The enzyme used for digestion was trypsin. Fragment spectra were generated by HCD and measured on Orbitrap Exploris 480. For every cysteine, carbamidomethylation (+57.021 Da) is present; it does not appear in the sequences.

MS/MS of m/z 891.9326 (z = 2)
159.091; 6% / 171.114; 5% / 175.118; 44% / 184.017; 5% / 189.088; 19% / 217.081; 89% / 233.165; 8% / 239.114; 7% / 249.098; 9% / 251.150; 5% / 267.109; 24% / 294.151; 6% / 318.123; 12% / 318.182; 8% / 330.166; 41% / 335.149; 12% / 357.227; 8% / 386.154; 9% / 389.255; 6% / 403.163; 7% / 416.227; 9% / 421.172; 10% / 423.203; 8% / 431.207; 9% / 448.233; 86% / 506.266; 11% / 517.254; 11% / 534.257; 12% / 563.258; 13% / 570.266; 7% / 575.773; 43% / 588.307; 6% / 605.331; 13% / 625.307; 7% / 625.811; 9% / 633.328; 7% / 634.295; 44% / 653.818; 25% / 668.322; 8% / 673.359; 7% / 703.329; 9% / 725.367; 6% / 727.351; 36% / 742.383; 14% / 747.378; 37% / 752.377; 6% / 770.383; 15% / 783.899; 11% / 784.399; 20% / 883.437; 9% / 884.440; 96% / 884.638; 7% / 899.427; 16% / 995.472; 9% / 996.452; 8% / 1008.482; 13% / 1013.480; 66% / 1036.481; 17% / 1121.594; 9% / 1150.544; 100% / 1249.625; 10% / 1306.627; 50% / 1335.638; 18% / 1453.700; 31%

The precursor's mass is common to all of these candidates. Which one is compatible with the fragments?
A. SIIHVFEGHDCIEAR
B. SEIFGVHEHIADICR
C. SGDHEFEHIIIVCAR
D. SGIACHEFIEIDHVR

B, namely SEIFGVHEHIADICR. b and y ions matched in the spectrum: 1 for A, 25 for B, 1 for C and 1 for D.

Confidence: 99%
Peak assignments:
- y1, 175.118
- a2, 189.088
- b2, 217.081
- internal-HE-CO, 239.114
- internal-HE-H2O, 249.098
- internal-HI, 251.150
- internal-HE, 267.109
- y2-NH3, 318.123
- internal-IFG, 318.182
- b3, 330.166
- y2, 335.149
- y3-NH3, 431.207
- y3, 448.233
- internal-HEHI, 517.254
- b5, 534.257
- y4, 563.258
- y9++, 575.773
- a6, 605.331
- y10++, 625.307
- y10++ 13C, 625.811
- b6, 633.328
- y5, 634.295
- y11++, 653.818
- b12++, 668.322
- y12++, 727.351
- a7, 742.383
- y6, 747.378
- b7-H2O, 752.377
- b7, 770.383
- y13++, 783.899
- y13++ 13C, 784.399
- y7, 884.440
- b8, 899.427
- y8-H2O, 995.472
- y8-NH3, 996.452
- a9, 1008.482
- y8, 1013.480
- b9, 1036.481
- y9, 1150.544
- y11, 1306.627
- b12, 1335.638
- y12, 1453.700